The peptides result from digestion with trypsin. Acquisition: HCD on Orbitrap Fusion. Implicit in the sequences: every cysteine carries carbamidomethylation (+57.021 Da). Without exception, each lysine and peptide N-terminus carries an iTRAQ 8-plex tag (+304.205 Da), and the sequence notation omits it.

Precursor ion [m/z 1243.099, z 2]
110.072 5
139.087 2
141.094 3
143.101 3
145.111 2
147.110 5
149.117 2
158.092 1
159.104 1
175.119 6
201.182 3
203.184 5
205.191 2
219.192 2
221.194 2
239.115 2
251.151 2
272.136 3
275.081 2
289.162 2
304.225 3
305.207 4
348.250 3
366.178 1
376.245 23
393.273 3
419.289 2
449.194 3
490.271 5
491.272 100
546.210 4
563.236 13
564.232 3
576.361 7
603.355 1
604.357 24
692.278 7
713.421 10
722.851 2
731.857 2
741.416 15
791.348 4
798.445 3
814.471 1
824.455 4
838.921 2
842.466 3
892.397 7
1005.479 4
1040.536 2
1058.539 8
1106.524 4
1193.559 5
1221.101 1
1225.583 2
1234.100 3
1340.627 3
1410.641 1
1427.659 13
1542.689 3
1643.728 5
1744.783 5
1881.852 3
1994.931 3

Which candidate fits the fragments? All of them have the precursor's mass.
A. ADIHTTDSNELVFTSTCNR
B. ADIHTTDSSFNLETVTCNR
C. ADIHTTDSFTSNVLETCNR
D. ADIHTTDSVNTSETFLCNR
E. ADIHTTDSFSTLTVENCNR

E fits best. b and y ions that find a matching peak: 16 for A, 17 for B, 18 for C, 16 for D and 23 for E.

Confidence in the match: confident, 99%
Ions assigned:
- imm(H), 110.072
- y1-NH3, 158.092
- y1, 175.119
- HT internal, 239.115
- IH internal, 251.151
- y2-NH3, 272.136
- NC internal, 275.081
- y2, 289.162
- a1, 348.250
- DIH internal, 366.178
- b1, 376.245
- y3, 449.194
- b2, 491.272
- y4-NH3, 546.210
- y4, 563.236
- a3, 576.361
- b3, 604.357
- y5, 692.278
- a4, 713.421
- b11-H2O++, 731.857
- b4, 741.416
- y6, 791.348
- a5, 814.471
- b5-H2O, 824.455
- b13-H2O++, 838.921
- b5, 842.466
- y7, 892.397
- y8, 1005.479
- b7-H2O, 1040.536
- b7, 1058.539
- y9, 1106.524
- y10, 1193.559
- precursor-H2O++, 1234.100
- y11, 1340.627
- y12-NH3, 1410.641
- y12, 1427.659
- y13, 1542.689
- y14, 1643.728
- y15, 1744.783
- y16, 1881.852
- y17, 1994.931